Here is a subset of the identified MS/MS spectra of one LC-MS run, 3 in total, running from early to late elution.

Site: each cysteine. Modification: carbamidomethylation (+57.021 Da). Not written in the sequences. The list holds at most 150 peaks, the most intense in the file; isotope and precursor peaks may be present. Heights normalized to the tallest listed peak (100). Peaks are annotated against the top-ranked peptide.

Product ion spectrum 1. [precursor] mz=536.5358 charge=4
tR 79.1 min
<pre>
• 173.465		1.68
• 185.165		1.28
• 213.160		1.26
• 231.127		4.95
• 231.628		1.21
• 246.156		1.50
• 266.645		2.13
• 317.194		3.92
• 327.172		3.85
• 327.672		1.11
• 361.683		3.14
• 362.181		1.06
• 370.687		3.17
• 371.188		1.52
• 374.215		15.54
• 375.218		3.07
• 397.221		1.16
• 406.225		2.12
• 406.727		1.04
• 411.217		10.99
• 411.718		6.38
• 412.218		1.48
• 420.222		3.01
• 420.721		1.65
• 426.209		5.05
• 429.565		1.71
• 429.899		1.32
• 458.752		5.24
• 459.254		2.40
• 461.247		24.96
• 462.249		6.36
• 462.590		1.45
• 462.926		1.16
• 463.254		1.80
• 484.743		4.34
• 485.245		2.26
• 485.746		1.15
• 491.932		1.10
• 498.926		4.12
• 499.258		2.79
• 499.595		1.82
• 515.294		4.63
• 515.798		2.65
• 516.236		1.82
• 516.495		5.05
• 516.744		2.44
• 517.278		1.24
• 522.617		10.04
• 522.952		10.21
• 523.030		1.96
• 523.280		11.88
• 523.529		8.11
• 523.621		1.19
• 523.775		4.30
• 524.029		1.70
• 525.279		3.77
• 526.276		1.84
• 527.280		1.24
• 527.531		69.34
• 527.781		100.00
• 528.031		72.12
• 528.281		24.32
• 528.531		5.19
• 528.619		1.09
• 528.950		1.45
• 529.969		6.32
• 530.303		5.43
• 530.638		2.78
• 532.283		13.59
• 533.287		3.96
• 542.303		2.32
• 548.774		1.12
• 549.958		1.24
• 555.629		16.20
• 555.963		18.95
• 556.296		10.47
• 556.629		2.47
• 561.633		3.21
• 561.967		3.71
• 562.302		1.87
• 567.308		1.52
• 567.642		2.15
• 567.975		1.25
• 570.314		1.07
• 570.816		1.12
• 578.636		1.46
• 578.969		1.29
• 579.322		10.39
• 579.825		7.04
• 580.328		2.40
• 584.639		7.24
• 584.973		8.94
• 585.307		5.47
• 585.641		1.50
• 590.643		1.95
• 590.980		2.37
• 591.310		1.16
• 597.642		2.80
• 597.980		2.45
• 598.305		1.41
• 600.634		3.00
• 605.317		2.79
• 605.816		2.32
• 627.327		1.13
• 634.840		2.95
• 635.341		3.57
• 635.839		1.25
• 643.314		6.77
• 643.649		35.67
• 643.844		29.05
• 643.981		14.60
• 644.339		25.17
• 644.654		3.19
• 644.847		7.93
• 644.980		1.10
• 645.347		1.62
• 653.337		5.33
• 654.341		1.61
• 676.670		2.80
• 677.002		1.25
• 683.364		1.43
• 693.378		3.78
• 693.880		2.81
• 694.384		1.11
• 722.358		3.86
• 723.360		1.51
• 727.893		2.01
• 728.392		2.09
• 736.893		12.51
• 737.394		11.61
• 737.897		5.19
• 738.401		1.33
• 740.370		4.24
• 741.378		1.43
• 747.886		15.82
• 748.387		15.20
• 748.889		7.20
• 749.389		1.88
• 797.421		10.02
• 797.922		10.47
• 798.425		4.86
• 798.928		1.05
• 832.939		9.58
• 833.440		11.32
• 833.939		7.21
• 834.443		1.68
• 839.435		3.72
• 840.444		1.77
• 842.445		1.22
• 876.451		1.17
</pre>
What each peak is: 246.156 -> y2; 317.194 -> y3; 374.215 -> y4; 461.247 -> y5; 231.127 -> y5++; 532.283 -> y6; 266.645 -> y6++; 458.752 -> y9++; 515.294 -> y10++; 579.322 -> y11++; 643.844 -> y12++; 429.565 -> y12+++; 693.378 -> y13++; 462.590 -> y13+++; 736.893 -> y14++; 567.308 -> y16+++; 561.633 -> b15+++; 590.643 -> b16+++; 570.314 -> y11-H2O++; 634.840 -> y12-H2O++; 727.893 -> y14-H2O++; 426.209 -> b4-H2O; 525.279 -> b5-H2O; 653.337 -> b6-H2O; 327.172 -> b6-H2O++; 740.370 -> b7-H2O; 370.687 -> b7-H2O++; 839.435 -> b8-H2O; 420.222 -> b8-H2O++; 484.743 -> b9-H2O++; 548.774 -> b10-H2O++; 605.317 -> b11-H2O++; 683.364 -> b12-H2O++; 747.886 -> b13-H2O++; 797.421 -> b14-H2O++; 832.939 -> b15-H2O++; 876.451 -> b16-H2O++; 231.628 -> y5++ iso1; 327.672 -> b6-H2O++ iso1; 371.188 -> b7-H2O++ iso1; 375.218 -> y4 iso1; 420.721 -> b8-H2O++ iso1; 429.899 -> y12+++ iso1; 459.254 -> y9++ iso1; 462.249 -> y5 iso1; 462.926 -> y13+++ iso1; 463.254 -> y5 iso2; 485.245 -> b9-H2O++ iso1; 485.746 -> b9-H2O++ iso2; 515.798 -> y10++ iso1; 533.287 -> y6 iso1; 561.967 -> b15+++ iso1; 562.302 -> b15+++ iso2; 567.642 -> y16+++ iso1; 567.975 -> y16+++ iso2; 570.816 -> y11-H2O++ iso1; 579.825 -> y11++ iso1; 580.328 -> y11++ iso2; 590.980 -> b16+++ iso1; 591.310 -> b16+++ iso2; 605.816 -> b11-H2O++ iso1; 635.341 -> y12-H2O++ iso1; 635.839 -> y12-H2O++ iso2; 654.341 -> b6-H2O iso1; 693.880 -> y13++ iso1; 694.384 -> y13++ iso2; 728.392 -> y14-H2O++ iso1; 737.394 -> y14++ iso1; 737.897 -> y14++ iso2; 738.401 -> y14++ iso3; 741.378 -> b7-H2O iso1; 748.387 -> b13-H2O++ iso1; 748.889 -> b13-H2O++ iso2; 749.389 -> b13-H2O++ iso3; 797.922 -> b14-H2O++ iso1; 798.425 -> b14-H2O++ iso2; 798.928 -> b14-H2O++ iso3; 833.440 -> b15-H2O++ iso1; 833.939 -> b15-H2O++ iso2; 834.443 -> b15-H2O++ iso3; 840.444 -> b8-H2O iso1
Peptide: EGTRVQSVEQIREVASGAAR, confident, 99%

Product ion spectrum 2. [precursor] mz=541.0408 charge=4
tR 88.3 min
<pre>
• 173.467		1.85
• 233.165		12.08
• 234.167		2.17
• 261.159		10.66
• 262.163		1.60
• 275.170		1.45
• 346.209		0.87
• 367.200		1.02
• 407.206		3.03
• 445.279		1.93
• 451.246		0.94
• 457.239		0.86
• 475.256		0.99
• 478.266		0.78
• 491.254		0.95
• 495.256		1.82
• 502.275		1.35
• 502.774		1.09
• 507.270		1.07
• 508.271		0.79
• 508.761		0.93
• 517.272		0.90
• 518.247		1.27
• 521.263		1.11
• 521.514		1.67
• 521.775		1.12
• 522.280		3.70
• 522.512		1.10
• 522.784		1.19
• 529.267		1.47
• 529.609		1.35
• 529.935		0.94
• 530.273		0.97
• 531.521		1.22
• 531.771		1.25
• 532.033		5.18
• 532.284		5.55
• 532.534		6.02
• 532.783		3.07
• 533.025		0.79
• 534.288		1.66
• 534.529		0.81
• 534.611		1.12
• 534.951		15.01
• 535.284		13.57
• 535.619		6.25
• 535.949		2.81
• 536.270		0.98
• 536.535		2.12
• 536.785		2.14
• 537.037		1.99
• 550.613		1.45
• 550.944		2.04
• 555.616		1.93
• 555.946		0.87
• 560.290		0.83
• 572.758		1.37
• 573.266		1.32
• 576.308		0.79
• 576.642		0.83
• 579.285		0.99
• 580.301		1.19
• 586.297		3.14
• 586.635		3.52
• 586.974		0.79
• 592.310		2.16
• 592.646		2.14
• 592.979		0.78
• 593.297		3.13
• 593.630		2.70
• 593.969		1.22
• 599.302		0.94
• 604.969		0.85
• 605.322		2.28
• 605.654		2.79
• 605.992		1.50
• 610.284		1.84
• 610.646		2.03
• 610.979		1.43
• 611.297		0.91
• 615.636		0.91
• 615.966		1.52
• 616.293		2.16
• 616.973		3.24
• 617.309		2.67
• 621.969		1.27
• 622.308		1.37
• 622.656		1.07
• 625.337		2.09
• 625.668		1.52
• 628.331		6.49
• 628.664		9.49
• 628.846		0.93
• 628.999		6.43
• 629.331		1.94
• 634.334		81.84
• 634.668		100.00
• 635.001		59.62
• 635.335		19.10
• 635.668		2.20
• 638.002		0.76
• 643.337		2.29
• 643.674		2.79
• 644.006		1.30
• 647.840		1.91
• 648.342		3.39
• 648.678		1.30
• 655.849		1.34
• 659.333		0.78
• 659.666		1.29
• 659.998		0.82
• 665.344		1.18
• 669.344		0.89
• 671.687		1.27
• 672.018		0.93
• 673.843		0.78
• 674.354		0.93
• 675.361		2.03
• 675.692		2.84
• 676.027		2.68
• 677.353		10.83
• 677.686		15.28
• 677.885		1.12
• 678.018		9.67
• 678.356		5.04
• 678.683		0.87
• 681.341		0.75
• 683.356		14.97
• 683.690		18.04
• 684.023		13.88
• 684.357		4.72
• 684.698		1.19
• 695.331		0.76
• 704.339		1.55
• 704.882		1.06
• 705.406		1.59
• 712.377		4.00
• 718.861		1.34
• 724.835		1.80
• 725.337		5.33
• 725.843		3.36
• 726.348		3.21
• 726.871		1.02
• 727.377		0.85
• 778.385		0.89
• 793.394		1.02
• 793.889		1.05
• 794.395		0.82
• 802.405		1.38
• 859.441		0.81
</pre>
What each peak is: 275.170 -> y2; 346.209 -> y3; 445.279 -> y4; 502.275 -> y9++; 647.840 -> y12++; 576.308 -> y15+++; 605.322 -> y16+++; 634.334 -> y17+++; 683.356 -> y18+++; 261.159 -> b2; 802.405 -> b14++; 793.394 -> b14-H2O++; 233.165 -> a2; 536.535 -> precursor-H2O++++; 536.785 -> precursor-NH3++++; 407.206 -> internal SYR; 234.167 -> a2 iso1; 262.163 -> b2 iso1; 502.774 -> y9++ iso1; 537.037 -> precursor-NH3++++ iso1; 576.642 -> y15+++ iso1; 605.654 -> y16+++ iso1; 605.992 -> y16+++ iso2; 634.668 -> y17+++ iso1; 635.001 -> y17+++ iso2; 635.335 -> y17+++ iso3; 683.690 -> y18+++ iso1; 684.023 -> y18+++ iso2; 684.357 -> y18+++ iso3; 793.889 -> b14-H2O++ iso1; 794.395 -> b14-H2O++ iso2
Peptide: LFSSYRLPGHTQDTLVAQK, confident, 98%

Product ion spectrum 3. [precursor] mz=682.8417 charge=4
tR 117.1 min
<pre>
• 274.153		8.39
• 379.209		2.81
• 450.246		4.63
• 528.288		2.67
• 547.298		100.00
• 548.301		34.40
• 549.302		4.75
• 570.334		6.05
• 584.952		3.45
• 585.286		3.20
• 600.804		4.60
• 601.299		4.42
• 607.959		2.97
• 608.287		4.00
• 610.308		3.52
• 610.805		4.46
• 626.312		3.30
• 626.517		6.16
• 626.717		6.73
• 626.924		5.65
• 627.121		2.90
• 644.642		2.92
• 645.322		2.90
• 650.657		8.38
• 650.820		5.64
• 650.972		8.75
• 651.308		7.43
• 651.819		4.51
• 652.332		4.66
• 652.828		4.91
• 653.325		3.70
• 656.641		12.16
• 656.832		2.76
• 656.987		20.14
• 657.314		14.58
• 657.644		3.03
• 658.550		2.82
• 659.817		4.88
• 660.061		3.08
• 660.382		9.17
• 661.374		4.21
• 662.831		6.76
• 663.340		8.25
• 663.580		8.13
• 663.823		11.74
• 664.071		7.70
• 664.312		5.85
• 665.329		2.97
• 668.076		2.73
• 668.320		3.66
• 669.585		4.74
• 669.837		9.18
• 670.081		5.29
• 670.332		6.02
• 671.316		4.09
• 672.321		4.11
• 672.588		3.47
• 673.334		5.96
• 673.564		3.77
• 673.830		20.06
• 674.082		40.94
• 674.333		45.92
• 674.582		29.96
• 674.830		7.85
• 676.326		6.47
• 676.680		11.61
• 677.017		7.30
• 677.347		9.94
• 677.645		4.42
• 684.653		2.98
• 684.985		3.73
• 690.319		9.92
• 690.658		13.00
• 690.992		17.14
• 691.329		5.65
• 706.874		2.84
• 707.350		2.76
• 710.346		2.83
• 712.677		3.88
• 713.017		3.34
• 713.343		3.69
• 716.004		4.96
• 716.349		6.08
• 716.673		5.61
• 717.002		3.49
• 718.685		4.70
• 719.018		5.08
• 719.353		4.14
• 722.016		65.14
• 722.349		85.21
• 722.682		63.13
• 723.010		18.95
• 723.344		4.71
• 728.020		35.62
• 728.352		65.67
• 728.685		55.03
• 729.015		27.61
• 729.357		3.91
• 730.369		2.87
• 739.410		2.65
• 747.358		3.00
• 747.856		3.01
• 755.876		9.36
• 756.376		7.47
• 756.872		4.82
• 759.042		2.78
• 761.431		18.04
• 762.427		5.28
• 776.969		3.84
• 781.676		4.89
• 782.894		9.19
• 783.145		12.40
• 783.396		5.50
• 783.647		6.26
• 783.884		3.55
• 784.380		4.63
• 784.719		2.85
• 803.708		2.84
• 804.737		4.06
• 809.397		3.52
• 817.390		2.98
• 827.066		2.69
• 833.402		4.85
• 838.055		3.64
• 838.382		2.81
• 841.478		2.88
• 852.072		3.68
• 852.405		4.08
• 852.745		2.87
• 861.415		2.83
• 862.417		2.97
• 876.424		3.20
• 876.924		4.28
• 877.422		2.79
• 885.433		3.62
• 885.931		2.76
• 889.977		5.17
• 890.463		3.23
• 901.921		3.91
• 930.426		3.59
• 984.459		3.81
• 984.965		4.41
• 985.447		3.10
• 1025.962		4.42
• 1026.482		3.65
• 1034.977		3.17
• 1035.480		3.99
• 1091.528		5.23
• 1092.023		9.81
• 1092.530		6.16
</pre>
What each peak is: 379.209 -> y3; 450.246 -> y4; 547.298 -> y5; 274.153 -> y5++; 660.382 -> y6; 761.431 -> y7; 890.463 -> y8; 650.820 -> y24++++; 755.876 -> b13++; 876.424 -> b16++; 984.459 -> b18++; 656.641 -> b18+++; 1034.977 -> b19++; 690.319 -> b19+++; 1091.528 -> b20++; 728.020 -> b20+++; 852.072 -> b24+++; 600.804 -> y12-H2O++; 747.358 -> b13-NH3++; 1026.482 -> b19-NH3++; 548.301 -> y5 iso1; 549.302 -> y5 iso2; 690.658 -> b19+++ iso1; 690.992 -> b19+++ iso2; 691.329 -> b19+++ iso3; 728.352 -> b20+++ iso1; 728.685 -> b20+++ iso2; 729.015 -> b20+++ iso3; 747.856 -> b13-NH3++ iso1; 756.376 -> b13++ iso1; 756.872 -> b13++ iso2; 762.427 -> y7 iso1; 852.405 -> b24+++ iso1; 852.745 -> b24+++ iso2; 876.924 -> b16++ iso1; 877.422 -> b16++ iso2; 984.965 -> b18++ iso1; 1035.480 -> b19++ iso1; 1092.023 -> b20++ iso1; 1092.530 -> b20++ iso2
Peptide: QFPPREVHGISMMPGSSETLPAGFR, probable, 90%

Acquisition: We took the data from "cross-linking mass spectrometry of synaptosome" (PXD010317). Species sampled: Mus musculus. Cross-linking mass spectrometry with the MS-cleavable cross-linker DSSO was used to map protein-protein interactions and complex architecture in synaptosome and microsome fractions from mouse hippocampus and cerebellum. Each preparation was fractionated by strong cation exchange and the later, higher-charged fractions were analysed by LC-MS. Sample conditions: run type: fraction series; strain: C57BL/6; material: hippocampus; extract: synaptosome fraction; treatment: DSSO cross-linking; fraction: SCX fraction 19. The digesting enzyme was trypsin. Spectra were recorded on LTQ Orbitrap Elite using CID fragmentation.